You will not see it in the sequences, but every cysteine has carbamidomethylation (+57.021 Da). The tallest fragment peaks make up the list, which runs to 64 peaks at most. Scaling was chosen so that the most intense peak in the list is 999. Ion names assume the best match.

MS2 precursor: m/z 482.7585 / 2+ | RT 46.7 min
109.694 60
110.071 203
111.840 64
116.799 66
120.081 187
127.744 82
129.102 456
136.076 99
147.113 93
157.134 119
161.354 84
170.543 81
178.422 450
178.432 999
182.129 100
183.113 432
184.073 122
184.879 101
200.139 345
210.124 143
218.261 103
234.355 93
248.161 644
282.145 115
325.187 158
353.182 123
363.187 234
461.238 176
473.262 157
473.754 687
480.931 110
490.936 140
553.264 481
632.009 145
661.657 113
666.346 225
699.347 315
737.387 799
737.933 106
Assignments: y1-H2O (129.102) | y1 (147.113) | a2 (200.139) | b2-H2O (210.124) | y2 (248.161) | b3-NH3 (282.145) | y3 (363.187) | p-H2O++ (473.754) | y4 (553.264) | y5 (666.346) | b6-H2O (699.347) | y6 (737.387)
Proposed peptide: QVALW[Trp->Kynurenin]DTK (90%)
Precursor error: -0.1 ppm; Bonds covered: 6 of 7; Source protein: Coronin-1A (CORO1A, P31146); Location: 246-253; Taxon: Homo sapiens; Stretches of unproven order: Q1-V2

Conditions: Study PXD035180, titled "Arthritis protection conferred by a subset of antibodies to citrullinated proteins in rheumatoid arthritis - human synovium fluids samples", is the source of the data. organism=Homo sapiens. Sample conditions: material: synovial fluid, immunoprecipitated; clinical group: rheumatoid arthritis. Digestion enzyme: trypsin. MS2 spectra: HCD, acquired on Orbitrap Fusion Lumos.